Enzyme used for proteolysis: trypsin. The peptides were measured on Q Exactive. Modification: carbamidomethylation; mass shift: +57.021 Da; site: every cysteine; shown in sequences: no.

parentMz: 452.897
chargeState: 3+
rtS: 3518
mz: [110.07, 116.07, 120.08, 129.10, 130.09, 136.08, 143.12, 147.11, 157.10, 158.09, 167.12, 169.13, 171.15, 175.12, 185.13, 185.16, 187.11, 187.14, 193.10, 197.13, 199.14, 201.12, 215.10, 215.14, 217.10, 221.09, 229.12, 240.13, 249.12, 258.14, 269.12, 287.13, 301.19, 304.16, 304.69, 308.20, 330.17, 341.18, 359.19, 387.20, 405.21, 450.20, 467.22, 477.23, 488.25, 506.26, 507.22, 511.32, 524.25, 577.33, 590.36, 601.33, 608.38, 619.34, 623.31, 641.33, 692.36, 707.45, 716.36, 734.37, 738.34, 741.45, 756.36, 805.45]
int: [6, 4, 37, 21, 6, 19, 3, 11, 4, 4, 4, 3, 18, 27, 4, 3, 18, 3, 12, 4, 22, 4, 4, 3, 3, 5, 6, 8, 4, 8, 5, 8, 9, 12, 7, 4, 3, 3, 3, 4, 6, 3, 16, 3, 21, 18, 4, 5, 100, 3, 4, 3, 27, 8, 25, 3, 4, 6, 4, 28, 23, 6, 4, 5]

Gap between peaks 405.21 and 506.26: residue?
They sit 101.05 apart, and that matches threonine (T) (residue mass 101.05).

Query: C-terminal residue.
R, that is, arginine.

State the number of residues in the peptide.
The peptide is 11 residues long.

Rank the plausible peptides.
KEFTIDVGYER
Est. probability: 0.99

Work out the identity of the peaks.
120.08 → F immonium
129.10 → internal VG-CO
136.08 → Y immonium
157.10 → internal VG
158.09 → y1-NH3+
175.12 → y1+
187.11 → internal DV-CO
187.14 → internal TI-CO
193.10 → internal GY-CO
197.13 → internal TI-H2O
201.12 → internal ID-CO
215.10 → internal DV
215.14 → internal TI
221.09 → internal GY
229.12 → internal ID
240.13 → b2-H2O+
249.12 → internal FT
258.14 → b2+
287.13 → y2-NH3+
304.16 → y2+
330.17 → internal TID
387.20 → b3-H2O+
405.21 → b3+
450.20 → y3-NH3+
467.22 → y3+
477.23 → internal FTID
488.25 → b4-H2O+
506.26 → b4+
507.22 → y4-NH3+
524.25 → y4+
601.33 → b5-H2O+
619.34 → b5+
623.31 → y5+
716.36 → b6-H2O+
734.37 → b6+
738.34 → y6+
Further peaks fit a co-eluting peptide: VVVPPLPGK (2+, m/z 453.29): y1+ 147.11, b2+ 199.14, y3+ 301.19, y5+ 511.32, y6+ 608.38, y7+ 707.45